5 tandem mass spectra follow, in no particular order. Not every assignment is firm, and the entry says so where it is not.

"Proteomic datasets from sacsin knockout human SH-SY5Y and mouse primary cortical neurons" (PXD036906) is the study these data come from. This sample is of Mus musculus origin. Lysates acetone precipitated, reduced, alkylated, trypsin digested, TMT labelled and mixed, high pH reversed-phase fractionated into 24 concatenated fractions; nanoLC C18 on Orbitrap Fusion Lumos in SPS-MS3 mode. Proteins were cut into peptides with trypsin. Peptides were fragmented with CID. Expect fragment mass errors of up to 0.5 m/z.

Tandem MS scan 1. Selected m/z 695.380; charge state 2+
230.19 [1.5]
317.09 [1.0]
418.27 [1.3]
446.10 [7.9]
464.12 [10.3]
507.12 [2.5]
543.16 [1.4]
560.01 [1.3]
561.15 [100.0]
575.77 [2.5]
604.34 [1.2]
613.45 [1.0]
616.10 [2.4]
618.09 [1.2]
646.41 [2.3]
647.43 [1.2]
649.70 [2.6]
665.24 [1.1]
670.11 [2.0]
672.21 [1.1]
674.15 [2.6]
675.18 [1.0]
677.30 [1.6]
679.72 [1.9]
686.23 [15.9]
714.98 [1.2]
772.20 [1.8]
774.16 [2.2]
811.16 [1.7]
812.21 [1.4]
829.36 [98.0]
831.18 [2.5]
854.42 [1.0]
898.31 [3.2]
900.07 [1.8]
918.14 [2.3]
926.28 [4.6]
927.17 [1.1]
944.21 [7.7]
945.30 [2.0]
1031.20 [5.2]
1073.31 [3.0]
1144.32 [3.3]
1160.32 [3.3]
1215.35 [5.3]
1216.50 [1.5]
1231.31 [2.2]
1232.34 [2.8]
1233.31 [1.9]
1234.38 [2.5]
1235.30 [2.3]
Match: [TMT6plex]-SEN[Deamidated]GGVGSLLAR, 0.99
From protein: SH3-containing GRB2-like protein 3-interacting protein 1 (Sgip1, Q8VD37)
Position in protein: 741-752
Organism: Mus musculus
Peak labels:
230.19 [1.5] (?)
317.09 [1.0] (?)
418.27 [1.3] (?)
446.10 [7.9] (b2)
464.12 [10.3] (y10-NH3++ or y10-H2O++)
507.12 [2.5] (?)
543.16 [1.4] (?)
560.01 [1.3] (?)
561.15 [100.0] (b3)
575.77 [2.5] (?)
604.34 [1.2] (?)
613.45 [1.0] (?)
616.10 [2.4] (y6)
618.09 [1.2] (?)
646.41 [2.3] (?)
647.43 [1.2] (?)
649.70 [2.6] (?)
665.24 [1.1] (?)
670.11 [2.0] (?)
672.21 [1.1] (?)
674.15 [2.6] (?)
675.18 [1.0] (?)
677.30 [1.6] (?)
679.72 [1.9] (?)
686.23 [15.9] (precursor-H2O++)
714.98 [1.2] (?)
772.20 [1.8] (?)
774.16 [2.2] (b6)
811.16 [1.7] (?)
812.21 [1.4] (?)
829.36 [98.0] (y9)
831.18 [2.5] (b7)
854.42 [1.0] (?)
898.31 [3.2] (?)
900.07 [1.8] (?)
918.14 [2.3] (b8)
926.28 [4.6] (y10-H2O)
927.17 [1.1] (?)
944.21 [7.7] (y10)
945.30 [2.0] (y10 13C)
1031.20 [5.2] (b9)
1073.31 [3.0] (y11)
1144.32 [3.3] (b10)
1160.32 [3.3] (?)
1215.35 [5.3] (b11)
1216.50 [1.5] (b11 13C)
1231.31 [2.2] (?)
1232.34 [2.8] (?)
1233.31 [1.9] (?)
1234.38 [2.5] (?)
1235.30 [2.3] (?)

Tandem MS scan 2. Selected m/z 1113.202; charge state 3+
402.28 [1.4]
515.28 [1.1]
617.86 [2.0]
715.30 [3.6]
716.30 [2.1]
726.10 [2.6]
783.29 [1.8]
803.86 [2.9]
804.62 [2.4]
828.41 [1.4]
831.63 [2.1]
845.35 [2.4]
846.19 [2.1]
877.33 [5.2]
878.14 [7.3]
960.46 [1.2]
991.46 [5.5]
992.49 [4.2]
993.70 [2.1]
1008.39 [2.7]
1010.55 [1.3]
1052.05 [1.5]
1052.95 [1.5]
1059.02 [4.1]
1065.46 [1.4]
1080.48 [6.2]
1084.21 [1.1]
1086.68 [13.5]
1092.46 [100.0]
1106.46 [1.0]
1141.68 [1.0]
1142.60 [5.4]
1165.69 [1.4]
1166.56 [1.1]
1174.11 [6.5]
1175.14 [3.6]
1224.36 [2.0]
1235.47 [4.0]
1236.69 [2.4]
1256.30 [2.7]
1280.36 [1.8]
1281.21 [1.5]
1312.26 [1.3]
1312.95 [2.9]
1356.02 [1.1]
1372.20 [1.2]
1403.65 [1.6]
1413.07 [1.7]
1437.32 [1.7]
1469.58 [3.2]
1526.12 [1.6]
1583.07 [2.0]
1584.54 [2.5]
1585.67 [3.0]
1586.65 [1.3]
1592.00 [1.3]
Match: [TMT6plex]-C[Carbamidomethyl]C[Carbamidomethyl]TK[TMT6plex]PESERM[Oxidation]PC[Trioxidation]TEDYLSLILNR, 0.80; else anything else, 0.20
Peak labels:
402.28 [1.4] (?)
515.28 [1.1] (?)
617.86 [2.0] (?)
715.30 [3.6] (y6)
716.30 [2.1] (y6 13C)
726.10 [2.6] (?)
783.29 [1.8] (?)
803.86 [2.9] (b9++)
804.62 [2.4] (?)
828.41 [1.4] (?)
831.63 [2.1] (?)
845.35 [2.4] (?)
846.19 [2.1] (?)
877.33 [5.2] (b10++)
878.14 [7.3] (?)
960.46 [1.2] (?)
991.46 [5.5] (y8)
992.49 [4.2] (y8 13C)
993.70 [2.1] (?)
1008.39 [2.7] (b4)
1010.55 [1.3] (?)
1052.05 [1.5] (?)
1052.95 [1.5] (?)
1059.02 [4.1] (?)
1065.46 [1.4] (?)
1080.48 [6.2] (?)
1084.21 [1.1] (?)
1086.68 [13.5] (?)
1092.46 [100.0] (?)
1106.46 [1.0] (?)
1141.68 [1.0] (?)
1142.60 [5.4] (?)
1165.69 [1.4] (?)
1166.56 [1.1] (?)
1174.11 [6.5] (b15++)
1175.14 [3.6] (?)
1224.36 [2.0] (?)
1235.47 [4.0] (y10)
1236.69 [2.4] (?)
1256.30 [2.7] (?)
1280.36 [1.8] (?)
1281.21 [1.5] (?)
1312.26 [1.3] (?)
1312.95 [2.9] (?)
1356.02 [1.1] (?)
1372.20 [1.2] (?)
1403.65 [1.6] (?)
1413.07 [1.7] (?)
1437.32 [1.7] (?)
1469.58 [3.2] (y12-H2O)
1526.12 [1.6] (?)
1583.07 [2.0] (?)
1584.54 [2.5] (y13)
1585.67 [3.0] (y13 13C)
1586.65 [1.3] (?)
1592.00 [1.3] (?)

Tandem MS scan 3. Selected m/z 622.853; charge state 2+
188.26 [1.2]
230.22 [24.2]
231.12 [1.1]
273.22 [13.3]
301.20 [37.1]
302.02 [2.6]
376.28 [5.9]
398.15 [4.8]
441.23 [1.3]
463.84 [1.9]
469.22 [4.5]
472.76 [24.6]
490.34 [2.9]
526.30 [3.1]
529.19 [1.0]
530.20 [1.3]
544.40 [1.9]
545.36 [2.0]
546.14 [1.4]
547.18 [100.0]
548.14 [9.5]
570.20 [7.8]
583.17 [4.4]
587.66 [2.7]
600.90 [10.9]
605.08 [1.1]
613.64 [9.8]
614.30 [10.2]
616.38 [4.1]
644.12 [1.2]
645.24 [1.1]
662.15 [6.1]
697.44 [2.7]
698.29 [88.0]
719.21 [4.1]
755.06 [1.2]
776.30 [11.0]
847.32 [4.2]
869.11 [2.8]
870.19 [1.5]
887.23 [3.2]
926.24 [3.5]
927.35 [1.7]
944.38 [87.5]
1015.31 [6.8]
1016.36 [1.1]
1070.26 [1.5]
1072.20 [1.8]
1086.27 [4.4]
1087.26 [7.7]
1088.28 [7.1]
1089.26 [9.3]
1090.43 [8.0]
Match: [TMT6plex]-APAGGN[Deamidated]GNK[TMT6plex], 0.99
Peak labels:
188.26 [1.2] (?)
230.22 [24.2] (?)
231.12 [1.1] (?)
273.22 [13.3] (a1)
301.20 [37.1] (b1)
302.02 [2.6] (?)
376.28 [5.9] (y1)
398.15 [4.8] (b2)
441.23 [1.3] (a3)
463.84 [1.9] (?)
469.22 [4.5] (b3)
472.76 [24.6] (y8++)
490.34 [2.9] (y2)
526.30 [3.1] (b4)
529.19 [1.0] (?)
530.20 [1.3] (?)
544.40 [1.9] (?)
545.36 [2.0] (?)
546.14 [1.4] (?)
547.18 [100.0] (y3)
548.14 [9.5] (y3 13C)
570.20 [7.8] (?)
583.17 [4.4] (b5)
587.66 [2.7] (?)
600.90 [10.9] (?)
605.08 [1.1] (?)
613.64 [9.8] (precursor-H2O++)
614.30 [10.2] (?)
616.38 [4.1] (?)
644.12 [1.2] (?)
645.24 [1.1] (?)
662.15 [6.1] (y4)
697.44 [2.7] (?)
698.29 [88.0] (b6)
719.21 [4.1] (y5)
755.06 [1.2] (?)
776.30 [11.0] (y6)
847.32 [4.2] (y7)
869.11 [2.8] (?)
870.19 [1.5] (?)
887.23 [3.2] (?)
926.24 [3.5] (?)
927.35 [1.7] (?)
944.38 [87.5] (y8)
1015.31 [6.8] (?)
1016.36 [1.1] (?)
1070.26 [1.5] (?)
1072.20 [1.8] (?)
1086.27 [4.4] (?)
1087.26 [7.7] (?)
1088.28 [7.1] (?)
1089.26 [9.3] (?)
1090.43 [8.0] (?)

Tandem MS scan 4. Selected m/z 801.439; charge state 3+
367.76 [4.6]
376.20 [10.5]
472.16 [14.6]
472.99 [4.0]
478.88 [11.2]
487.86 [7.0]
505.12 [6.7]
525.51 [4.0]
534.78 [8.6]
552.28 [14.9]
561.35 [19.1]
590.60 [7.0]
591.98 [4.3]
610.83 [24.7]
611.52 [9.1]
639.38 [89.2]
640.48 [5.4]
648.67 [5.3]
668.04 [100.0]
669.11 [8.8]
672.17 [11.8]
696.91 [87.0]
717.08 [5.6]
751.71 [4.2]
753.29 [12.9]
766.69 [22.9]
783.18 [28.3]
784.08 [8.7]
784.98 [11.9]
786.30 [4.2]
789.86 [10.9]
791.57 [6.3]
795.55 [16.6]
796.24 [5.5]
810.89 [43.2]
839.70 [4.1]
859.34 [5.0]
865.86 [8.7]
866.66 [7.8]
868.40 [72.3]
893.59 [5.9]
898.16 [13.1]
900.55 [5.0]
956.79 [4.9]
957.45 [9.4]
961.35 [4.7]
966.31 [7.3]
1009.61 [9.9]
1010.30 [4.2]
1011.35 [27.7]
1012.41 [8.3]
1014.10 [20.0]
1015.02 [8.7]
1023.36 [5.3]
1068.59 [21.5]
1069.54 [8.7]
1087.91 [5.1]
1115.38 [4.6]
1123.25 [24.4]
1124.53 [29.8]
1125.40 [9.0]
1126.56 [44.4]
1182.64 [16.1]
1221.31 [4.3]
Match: [TMT6plex]-SHQQYTFVNPSVLSLSPIR, 0.70; else anything else, 0.30
Peak labels:
367.76 [4.6] (?)
376.20 [10.5] (?)
472.16 [14.6] (y4)
472.99 [4.0] (y4 13C)
478.88 [11.2] (?)
487.86 [7.0] (b6++)
505.12 [6.7] (?)
525.51 [4.0] (?)
534.78 [8.6] (y10++)
552.28 [14.9] (?)
561.35 [19.1] (b7++)
590.60 [7.0] (?)
591.98 [4.3] (y11++)
610.83 [24.7] (b8++)
611.52 [9.1] (?)
639.38 [89.2] (?)
640.48 [5.4] (?)
648.67 [5.3] (?)
668.04 [100.0] (b9++)
669.11 [8.8] (?)
672.17 [11.8] (y6)
696.91 [87.0] (?)
717.08 [5.6] (?)
751.71 [4.2] (?)
753.29 [12.9] (?)
766.69 [22.9] (?)
783.18 [28.3] (?)
784.08 [8.7] (?)
784.98 [11.9] (?)
786.30 [4.2] (?)
789.86 [10.9] (?)
791.57 [6.3] (?)
795.55 [16.6] (precursor-H2O+++)
796.24 [5.5] (?)
810.89 [43.2] (?)
839.70 [4.1] (?)
859.34 [5.0] (?)
865.86 [8.7] (b13++)
866.66 [7.8] (?)
868.40 [72.3] (?)
893.59 [5.9] (?)
898.16 [13.1] (?)
900.55 [5.0] (b14-H2O++)
956.79 [4.9] (?)
957.45 [9.4] (?)
961.35 [4.7] (?)
966.31 [7.3] (?)
1009.61 [9.9] (b16++)
1010.30 [4.2] (?)
1011.35 [27.7] (?)
1012.41 [8.3] (?)
1014.10 [20.0] (?)
1015.02 [8.7] (?)
1023.36 [5.3] (?)
1068.59 [21.5] (y10)
1069.54 [8.7] (y10 13C)
1087.91 [5.1] (?)
1115.38 [4.6] (?)
1123.25 [24.4] (?)
1124.53 [29.8] (?)
1125.40 [9.0] (?)
1126.56 [44.4] (?)
1182.64 [16.1] (y11)
1221.31 [4.3] (?)

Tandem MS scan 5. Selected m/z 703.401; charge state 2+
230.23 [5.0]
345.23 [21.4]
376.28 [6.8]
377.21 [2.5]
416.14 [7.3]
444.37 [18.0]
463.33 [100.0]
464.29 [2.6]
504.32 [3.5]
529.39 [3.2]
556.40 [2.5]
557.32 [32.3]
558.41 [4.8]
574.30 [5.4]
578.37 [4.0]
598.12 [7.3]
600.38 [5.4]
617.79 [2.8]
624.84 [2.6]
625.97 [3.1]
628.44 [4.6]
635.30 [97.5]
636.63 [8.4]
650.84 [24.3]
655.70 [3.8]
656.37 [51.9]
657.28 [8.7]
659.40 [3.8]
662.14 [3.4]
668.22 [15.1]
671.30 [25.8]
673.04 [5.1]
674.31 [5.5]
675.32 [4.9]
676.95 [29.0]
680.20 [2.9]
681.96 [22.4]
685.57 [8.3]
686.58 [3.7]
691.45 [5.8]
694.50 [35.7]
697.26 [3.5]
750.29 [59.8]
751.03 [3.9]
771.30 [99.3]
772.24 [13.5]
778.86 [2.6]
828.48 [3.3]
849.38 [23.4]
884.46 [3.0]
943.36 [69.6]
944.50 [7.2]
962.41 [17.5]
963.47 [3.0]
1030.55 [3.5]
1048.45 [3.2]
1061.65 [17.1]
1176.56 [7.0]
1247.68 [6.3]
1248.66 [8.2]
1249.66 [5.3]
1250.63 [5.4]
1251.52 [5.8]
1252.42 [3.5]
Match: [TMT6plex]-DVLVN[Deamidated]GDSK[TMT6plex], 0.99
From protein: Serine/threonine-protein kinase MRCK alpha (Cdc42bpa, Q3UU96)
Position in protein: 127-135
Organism: Mus musculus
Peak labels:
230.23 [5.0] (?)
345.23 [21.4] (b1)
376.28 [6.8] (y1)
377.21 [2.5] (?)
416.14 [7.3] (?)
444.37 [18.0] (b2)
463.33 [100.0] (y2)
464.29 [2.6] (y2 13C)
504.32 [3.5] (?)
529.39 [3.2] (a3)
556.40 [2.5] (?)
557.32 [32.3] (b3)
558.41 [4.8] (b3 13C)
574.30 [5.4] (?)
578.37 [4.0] (y3)
598.12 [7.3] (?)
600.38 [5.4] (?)
617.79 [2.8] (?)
624.84 [2.6] (?)
625.97 [3.1] (?)
628.44 [4.6] (a4)
635.30 [97.5] (y4)
636.63 [8.4] (?)
650.84 [24.3] (?)
655.70 [3.8] (?)
656.37 [51.9] (b4)
657.28 [8.7] (b4 13C)
659.40 [3.8] (?)
662.14 [3.4] (?)
668.22 [15.1] (?)
671.30 [25.8] (?)
673.04 [5.1] (?)
674.31 [5.5] (?)
675.32 [4.9] (?)
676.95 [29.0] (?)
680.20 [2.9] (?)
681.96 [22.4] (?)
685.57 [8.3] (?)
686.58 [3.7] (?)
691.45 [5.8] (?)
694.50 [35.7] (precursor-H2O++)
697.26 [3.5] (?)
750.29 [59.8] (y5)
751.03 [3.9] (?)
771.30 [99.3] (b5)
772.24 [13.5] (b5 13C)
778.86 [2.6] (?)
828.48 [3.3] (b6)
849.38 [23.4] (y6)
884.46 [3.0] (?)
943.36 [69.6] (b7)
944.50 [7.2] (?)
962.41 [17.5] (y7)
963.47 [3.0] (y7 13C)
1030.55 [3.5] (b8)
1048.45 [3.2] (?)
1061.65 [17.1] (y8)
1176.56 [7.0] (?)
1247.68 [6.3] (?)
1248.66 [8.2] (?)
1249.66 [5.3] (?)
1250.63 [5.4] (?)
1251.52 [5.8] (?)
1252.42 [3.5] (?)